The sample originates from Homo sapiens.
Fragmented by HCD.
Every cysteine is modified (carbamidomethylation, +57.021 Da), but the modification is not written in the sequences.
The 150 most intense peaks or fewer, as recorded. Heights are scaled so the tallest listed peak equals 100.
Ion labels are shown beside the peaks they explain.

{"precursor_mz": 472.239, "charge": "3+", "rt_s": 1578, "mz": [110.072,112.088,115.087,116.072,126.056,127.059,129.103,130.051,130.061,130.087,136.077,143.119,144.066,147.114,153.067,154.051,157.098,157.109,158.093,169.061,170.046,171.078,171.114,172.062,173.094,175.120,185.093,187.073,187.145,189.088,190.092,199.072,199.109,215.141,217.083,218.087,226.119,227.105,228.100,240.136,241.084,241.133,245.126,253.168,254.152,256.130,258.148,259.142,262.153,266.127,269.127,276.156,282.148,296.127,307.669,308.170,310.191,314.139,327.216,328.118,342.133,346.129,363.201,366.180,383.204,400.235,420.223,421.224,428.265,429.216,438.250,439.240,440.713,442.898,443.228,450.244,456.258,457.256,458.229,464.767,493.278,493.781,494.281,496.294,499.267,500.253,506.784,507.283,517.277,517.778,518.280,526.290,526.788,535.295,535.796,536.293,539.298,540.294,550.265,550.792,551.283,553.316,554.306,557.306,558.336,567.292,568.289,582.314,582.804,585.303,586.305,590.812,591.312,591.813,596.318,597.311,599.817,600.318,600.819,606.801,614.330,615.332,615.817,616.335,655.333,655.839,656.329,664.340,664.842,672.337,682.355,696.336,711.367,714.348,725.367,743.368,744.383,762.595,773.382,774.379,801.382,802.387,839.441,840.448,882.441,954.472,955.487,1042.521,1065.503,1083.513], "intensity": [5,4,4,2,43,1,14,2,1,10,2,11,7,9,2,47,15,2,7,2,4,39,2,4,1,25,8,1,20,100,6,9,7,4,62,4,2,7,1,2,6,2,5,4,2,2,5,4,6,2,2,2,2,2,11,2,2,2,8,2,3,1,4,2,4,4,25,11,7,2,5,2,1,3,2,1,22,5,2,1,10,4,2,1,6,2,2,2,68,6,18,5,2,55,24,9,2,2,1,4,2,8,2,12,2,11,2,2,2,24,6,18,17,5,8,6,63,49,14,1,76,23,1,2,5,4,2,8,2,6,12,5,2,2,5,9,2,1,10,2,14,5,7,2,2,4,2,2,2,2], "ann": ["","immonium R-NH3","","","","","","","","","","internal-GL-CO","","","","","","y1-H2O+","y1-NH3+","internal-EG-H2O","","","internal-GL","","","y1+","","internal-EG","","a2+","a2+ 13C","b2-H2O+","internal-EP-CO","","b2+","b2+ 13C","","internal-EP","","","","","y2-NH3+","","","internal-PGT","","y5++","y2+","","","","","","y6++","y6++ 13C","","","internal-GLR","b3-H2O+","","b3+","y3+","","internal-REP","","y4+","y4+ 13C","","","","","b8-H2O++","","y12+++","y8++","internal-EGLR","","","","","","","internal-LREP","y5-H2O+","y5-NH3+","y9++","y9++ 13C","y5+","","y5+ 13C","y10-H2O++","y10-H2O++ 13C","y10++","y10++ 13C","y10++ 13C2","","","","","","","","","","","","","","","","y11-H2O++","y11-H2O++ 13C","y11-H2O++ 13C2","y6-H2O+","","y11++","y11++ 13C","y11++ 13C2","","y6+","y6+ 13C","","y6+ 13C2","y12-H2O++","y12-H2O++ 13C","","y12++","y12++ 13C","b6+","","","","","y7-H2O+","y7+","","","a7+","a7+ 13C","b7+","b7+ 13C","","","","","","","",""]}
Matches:
#1 SEEGLREPPGTSR (99%)
Modified residues: none | Formula: C57H95N19O23 | Monoisotopic mass: 1413.6848 Da | Protein: Arf-GAP with SH3 domain, ANK repeat and PH domain-containing protein 3 (ASAP3, Q8TDY4) | Precursor neutral mass: 1413.695 Da | Stretches of unproven order: none